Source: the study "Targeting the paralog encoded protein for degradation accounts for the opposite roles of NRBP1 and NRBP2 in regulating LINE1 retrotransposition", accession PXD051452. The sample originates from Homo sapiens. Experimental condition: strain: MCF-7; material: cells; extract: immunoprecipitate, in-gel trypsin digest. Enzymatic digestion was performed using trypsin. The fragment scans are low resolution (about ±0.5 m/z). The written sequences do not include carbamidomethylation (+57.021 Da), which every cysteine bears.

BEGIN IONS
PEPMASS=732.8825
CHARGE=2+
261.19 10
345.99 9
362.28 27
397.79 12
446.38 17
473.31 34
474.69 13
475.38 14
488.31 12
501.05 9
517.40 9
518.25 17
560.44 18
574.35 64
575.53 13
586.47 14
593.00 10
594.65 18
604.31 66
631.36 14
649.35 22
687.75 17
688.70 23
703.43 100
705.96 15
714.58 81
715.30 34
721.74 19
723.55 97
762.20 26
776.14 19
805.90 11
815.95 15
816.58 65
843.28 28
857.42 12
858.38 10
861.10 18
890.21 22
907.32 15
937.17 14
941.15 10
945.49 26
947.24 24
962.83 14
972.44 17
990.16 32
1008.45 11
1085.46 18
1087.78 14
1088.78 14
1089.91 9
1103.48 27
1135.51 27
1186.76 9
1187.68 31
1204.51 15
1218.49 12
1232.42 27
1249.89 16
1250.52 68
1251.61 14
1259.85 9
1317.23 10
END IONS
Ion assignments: y2 at 261.19 | y3 at 362.28 | y8^2 at 473.31 | y4 at 475.38 | y5 at 604.31 | b5-H2O at 631.36 | b5 at 649.35 | y6 at 703.43 | precursor-H2O^2 at 723.55 | b6 at 762.20 | y7 at 816.58 | b7-H2O at 843.28 | y8 at 945.49 | b8-H2O at 972.44 | b9-H2O at 1085.46 | b9 at 1103.48 | y9 at 1135.51 | b10 at 1204.51 | y10 at 1250.52 | y10+i at 1251.61
Suggested sequence: TLDW[Trp->Kynurenin]EIVELTNK, probability 90%
Mods: oxidation to kynurenine on W4
Theoretical neutral mass: 1463.7508 Da
Error: -0.2 ppm
Explained intensity: 47%
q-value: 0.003
Protein match: Tight junction-associated protein 1 (TJAP1, Q5JTD0)
Position in protein: 139-150
Organism: Homo sapiens
Observed mass: 1463.750 Da
Order not fixed by the main ion series: T1-L2, N11-K12